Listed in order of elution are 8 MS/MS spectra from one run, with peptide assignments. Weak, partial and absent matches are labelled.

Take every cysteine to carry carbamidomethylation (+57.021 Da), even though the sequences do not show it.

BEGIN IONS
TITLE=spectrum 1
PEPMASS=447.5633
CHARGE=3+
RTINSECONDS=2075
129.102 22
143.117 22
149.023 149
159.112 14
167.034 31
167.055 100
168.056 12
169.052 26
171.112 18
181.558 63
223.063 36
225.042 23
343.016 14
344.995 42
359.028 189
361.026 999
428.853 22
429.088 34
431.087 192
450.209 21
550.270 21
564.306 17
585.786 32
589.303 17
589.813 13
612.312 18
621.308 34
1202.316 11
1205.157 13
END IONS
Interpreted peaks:
y4	450.209
y10^2	550.270
y11^2	585.786
y12^2	621.308
b2	171.112
y12-CH4SO^2	589.303
y12-H2O^2	612.312
a2	143.117
Peptide matches: {"VAASLHNTPM[Oxidation]GAR": "very likely, 90%"}
Precursor mass error: +1.0 ppm; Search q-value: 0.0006; Protein match: Activator of basal transcription 1 (Abt1, Q9QYL7); Residues: 124-136; Observed mass: 1339.668 Da

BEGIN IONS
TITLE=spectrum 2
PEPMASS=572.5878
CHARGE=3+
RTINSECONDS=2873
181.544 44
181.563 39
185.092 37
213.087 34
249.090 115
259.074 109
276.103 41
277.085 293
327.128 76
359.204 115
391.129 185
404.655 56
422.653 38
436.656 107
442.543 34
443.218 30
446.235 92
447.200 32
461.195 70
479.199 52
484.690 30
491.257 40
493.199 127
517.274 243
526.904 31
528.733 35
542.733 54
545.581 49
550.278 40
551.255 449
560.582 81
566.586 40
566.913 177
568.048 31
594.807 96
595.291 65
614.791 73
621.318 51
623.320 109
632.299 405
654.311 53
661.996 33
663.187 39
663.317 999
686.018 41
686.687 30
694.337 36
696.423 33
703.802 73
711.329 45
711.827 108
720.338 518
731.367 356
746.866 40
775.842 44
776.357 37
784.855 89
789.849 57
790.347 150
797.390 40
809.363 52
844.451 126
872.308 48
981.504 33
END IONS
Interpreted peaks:
y3	359.204
y4	446.235
y5	517.274
y6	632.299
y7	731.367
y8	844.451
y9	981.504
y9^2	491.257
y11^2	614.791
y12^2	663.317
y12^3	442.543
y13^2	720.338
y14^2	784.855
b2	277.085
b3	391.129
b7	872.308
b7^2	436.656
b8^2	493.199
b9^2	542.733
y12-H2O^2	654.311
y13-H2O^2	711.329
y13-NH3^2	711.827
b2-CH4SO	213.087
b2-H2O	259.074
b3-CH4SO	327.128
b8-NH3^2	484.690
a2	249.090
precursor-CH4SO^3	551.255
precursor-H2O^3	566.586
precursor-NH3^3	566.913
PS internal	185.092
PSCHLV internal	694.337
Peptide matches: {"M[Oxidation]ENPSCHLVDASPSR": "near certain, 99%"}
Precursor mass error: +0.7 ppm; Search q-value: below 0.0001; Protein match: UMP-CMP kinase 2, mitochondrial (Cmpk2, Q3U5Q7); Residues: 417-431; Observed mass: 1714.742 Da

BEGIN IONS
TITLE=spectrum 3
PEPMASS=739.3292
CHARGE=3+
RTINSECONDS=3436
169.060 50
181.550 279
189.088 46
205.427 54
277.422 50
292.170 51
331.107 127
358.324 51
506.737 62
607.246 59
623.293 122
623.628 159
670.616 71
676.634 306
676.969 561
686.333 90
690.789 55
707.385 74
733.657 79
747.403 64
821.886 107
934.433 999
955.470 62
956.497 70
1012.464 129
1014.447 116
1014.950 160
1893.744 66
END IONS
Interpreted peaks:
y8	955.470
y9	1012.464
y9^2	506.737
y16^2	934.433
y16^3	623.293
y17^2	1014.447
y17^3	676.634
b2	189.088
b3-H2O	331.107
precursor-NH3^3	733.657
y16^3+i	623.628
y17^3+i	676.969
y17^2+i	1014.950
Peptide matches: {"STCPECQEVIGGENHTLER": "toss-up, 60%"}
Observed mass: 2214.966 Da

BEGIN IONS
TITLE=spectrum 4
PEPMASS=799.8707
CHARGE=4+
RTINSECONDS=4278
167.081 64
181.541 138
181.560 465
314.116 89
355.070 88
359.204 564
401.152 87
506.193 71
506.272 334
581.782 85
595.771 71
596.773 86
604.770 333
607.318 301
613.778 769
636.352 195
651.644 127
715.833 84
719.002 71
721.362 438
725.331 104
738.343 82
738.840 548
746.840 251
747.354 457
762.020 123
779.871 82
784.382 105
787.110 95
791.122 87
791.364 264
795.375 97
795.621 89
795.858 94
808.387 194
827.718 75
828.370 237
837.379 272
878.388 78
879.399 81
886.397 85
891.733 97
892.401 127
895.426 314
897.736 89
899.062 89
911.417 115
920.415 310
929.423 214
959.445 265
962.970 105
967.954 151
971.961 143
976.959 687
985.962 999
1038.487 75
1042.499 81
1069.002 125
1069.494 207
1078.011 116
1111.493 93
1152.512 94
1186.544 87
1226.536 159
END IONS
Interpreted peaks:
y3	359.204
y4	506.272
y5	607.318
y6	721.362
y7	808.387
y8	895.426
y11	1226.536
y11^2	613.778
b14^2	837.379
b16^2	929.423
b17^2	985.962
b19^2	1078.011
b19^3	719.002
b24^3	897.736
y7-NH3	791.364
y10-H2O	1111.493
y11-H2O^2	604.770
b14-H2O^2	828.370
b16-H2O^2	920.415
b17-H2O^2	976.959
b19-H2O^2	1069.002
b19-NH3^2	1069.494
PSM[Oxidation]SS internal	506.193
Peptide matches: {"ENDEDDVHQRPLPQPSLPSM[Oxidation]SSNTFPSR": "very likely, 90%"}
Precursor mass error: +0.3 ppm; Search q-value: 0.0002; Observed mass: 3195.454 Da

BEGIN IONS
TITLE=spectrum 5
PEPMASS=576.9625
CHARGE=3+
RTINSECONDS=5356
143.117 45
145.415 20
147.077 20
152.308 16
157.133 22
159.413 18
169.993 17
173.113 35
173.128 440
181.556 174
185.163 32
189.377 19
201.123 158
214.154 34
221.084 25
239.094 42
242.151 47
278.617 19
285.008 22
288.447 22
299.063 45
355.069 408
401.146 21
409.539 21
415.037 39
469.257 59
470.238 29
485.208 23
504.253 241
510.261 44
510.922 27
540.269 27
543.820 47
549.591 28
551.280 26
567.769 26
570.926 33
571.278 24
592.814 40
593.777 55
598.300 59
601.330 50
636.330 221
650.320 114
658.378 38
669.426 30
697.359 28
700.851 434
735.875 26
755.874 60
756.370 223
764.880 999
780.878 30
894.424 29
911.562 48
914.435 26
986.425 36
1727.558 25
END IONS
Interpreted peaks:
y3	469.257
y4	598.300
y9^2	592.814
y10^2	636.330
y11^2	700.851
y12^2	764.880
b2	201.123
y7-NH3	914.435
y12-H2O^2	755.874
y12-NH3^2	756.370
a2	173.128
LQ-CO internal	214.154
LQ internal	242.151
ESRP internal	470.238
Peptide matches: {"SLQESRPFSVEFFR": "near certain, 99%"}
Precursor mass error: +1.5 ppm; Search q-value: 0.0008; Protein match: U3 small nucleolar RNA-associated protein 6 homolog (Utp6, Q8VCY6); Residues: 500-513; Observed mass: 1727.866 Da

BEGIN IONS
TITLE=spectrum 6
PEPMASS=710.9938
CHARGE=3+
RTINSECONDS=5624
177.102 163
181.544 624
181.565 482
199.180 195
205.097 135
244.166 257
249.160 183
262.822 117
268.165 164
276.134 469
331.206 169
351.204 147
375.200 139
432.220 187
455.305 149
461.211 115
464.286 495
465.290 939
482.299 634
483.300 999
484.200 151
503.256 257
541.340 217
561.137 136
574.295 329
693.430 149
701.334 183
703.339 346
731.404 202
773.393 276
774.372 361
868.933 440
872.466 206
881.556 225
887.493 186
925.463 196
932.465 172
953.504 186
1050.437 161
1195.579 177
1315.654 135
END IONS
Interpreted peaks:
y3	432.220
y4	503.256
y5	574.295
y6	703.339
y7	774.372
y8^2	461.211
y9	1050.437
b2	205.097
b3	276.134
b4	375.200
a2	177.102
Peptide matches: {"GFAVLEYETAEM[Oxidation]AEAAQER": "near certain, 99%"}
Precursor mass error: +0.9 ppm; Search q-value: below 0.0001; Observed mass: 2129.960 Da

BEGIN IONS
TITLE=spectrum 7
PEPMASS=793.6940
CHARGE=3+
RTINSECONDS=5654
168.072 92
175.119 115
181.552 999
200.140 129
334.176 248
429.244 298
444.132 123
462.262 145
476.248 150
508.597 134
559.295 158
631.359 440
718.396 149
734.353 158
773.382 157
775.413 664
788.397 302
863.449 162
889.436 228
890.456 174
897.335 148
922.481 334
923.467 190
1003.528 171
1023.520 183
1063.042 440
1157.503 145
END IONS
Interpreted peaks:
y1	175.119
y5	631.359
y6	718.396
y7	775.413
y8	922.481
y9	1023.520
b3	334.176
b5	476.248
Peptide matches: {"VYAAATEDM[Oxidation]DCLTFGSPVLM[Oxidation]R": "very likely, 90%"}
Precursor mass error: +0.4 ppm; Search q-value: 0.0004; Protein match: Flap endonuclease 1 (Fen1, P39749); Residues: 170-190; Observed mass: 2378.060 Da

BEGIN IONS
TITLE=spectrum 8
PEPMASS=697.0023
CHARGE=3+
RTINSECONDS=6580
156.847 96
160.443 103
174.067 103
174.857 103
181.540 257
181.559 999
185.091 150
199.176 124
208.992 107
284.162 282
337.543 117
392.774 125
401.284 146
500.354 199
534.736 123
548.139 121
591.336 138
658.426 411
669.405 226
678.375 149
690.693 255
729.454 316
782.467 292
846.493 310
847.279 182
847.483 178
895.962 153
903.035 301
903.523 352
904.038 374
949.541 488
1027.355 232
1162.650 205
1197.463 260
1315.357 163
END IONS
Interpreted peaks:
y3	401.284
y4	500.354
y6	658.426
y7	729.454
y9	949.541
b9	1027.355
b11	1197.463
b8-NH3	847.279
Peptide matches: {"VDSDM[Oxidation]NDAYLGYASAVILR": "very likely, 90%"}
Precursor mass error: +0.8 ppm; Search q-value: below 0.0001; Observed mass: 2087.985 Da

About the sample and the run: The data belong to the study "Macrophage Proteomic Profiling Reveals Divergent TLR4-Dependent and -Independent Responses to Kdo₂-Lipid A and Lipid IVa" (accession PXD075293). The sample was obtained from Mus musculus. Immortalized mouse bone-marrow-derived macrophages were stimulated with hexa-acylated Kdo2-lipid A or tetra-acylated lipid IVa extracellularly, by transfection, or by Pam3CSK4 priming followed by transfection (non-canonical inflammasome stimulation), and profiled by label-free proteomics. These runs are a pilot comparing acyloxyacyl hydrolase (AOAH) knockout and wild-type macrophages under double stimulation with Kdo2-lipid A. Sample details: strain: immortalized bone-marrow-derived macrophages (iBMDM); material: cells; genotype: wild type; treatment: Pam3CSK4 priming then transfected Kdo2-lipid A (double stimulation); time: 6 h priming then 24 h transfection. Digestion: trypsin. The mass spectrometer used was LTQ Orbitrap Elite, with HCD as the fragmentation method.